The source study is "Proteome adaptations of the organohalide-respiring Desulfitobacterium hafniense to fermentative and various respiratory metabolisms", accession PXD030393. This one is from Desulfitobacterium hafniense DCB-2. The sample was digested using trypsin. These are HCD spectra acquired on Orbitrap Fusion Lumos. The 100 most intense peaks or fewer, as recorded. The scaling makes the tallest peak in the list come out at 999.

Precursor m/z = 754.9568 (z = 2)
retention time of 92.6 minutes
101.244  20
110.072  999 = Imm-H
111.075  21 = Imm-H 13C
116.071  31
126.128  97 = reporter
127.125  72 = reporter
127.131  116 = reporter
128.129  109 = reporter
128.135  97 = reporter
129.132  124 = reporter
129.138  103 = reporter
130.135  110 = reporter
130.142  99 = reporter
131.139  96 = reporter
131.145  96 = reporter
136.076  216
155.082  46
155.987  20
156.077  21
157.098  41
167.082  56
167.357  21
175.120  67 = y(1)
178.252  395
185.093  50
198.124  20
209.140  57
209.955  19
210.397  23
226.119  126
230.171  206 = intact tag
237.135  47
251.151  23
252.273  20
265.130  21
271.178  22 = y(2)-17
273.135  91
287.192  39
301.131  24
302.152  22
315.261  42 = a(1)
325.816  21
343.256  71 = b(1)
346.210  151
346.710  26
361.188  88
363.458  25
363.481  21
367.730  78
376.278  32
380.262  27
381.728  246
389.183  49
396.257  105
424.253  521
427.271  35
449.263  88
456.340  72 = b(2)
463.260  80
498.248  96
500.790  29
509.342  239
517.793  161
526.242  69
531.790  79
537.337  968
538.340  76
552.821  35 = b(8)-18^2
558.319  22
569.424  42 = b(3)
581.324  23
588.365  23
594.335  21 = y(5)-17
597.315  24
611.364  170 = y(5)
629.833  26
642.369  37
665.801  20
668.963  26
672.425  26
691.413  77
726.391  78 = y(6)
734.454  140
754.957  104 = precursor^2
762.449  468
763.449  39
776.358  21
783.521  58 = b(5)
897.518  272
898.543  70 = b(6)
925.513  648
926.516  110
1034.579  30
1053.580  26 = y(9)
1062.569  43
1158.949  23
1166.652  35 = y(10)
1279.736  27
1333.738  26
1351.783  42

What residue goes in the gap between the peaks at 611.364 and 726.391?
The interval measures 115.027 and matches aspartate (D), residue mass 115.027.

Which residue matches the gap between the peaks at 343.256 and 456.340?
Difference 113.084, in line with leucine or isoleucine (L/I) (residue mass 113.084).

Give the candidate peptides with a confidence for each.
[+229.1629]-LLLVDDHSVLR - almost certain, 98%

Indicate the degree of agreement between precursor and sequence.
The calculated m/z equals 754.9535; accordingly, the error equals +4.3 ppm.

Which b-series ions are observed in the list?
b1, b2, b3, b5 and b6.

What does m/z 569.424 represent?
The peak at m/z 569.424 comes from b(3), that is, the first 3 residues (LLL), charge 1+.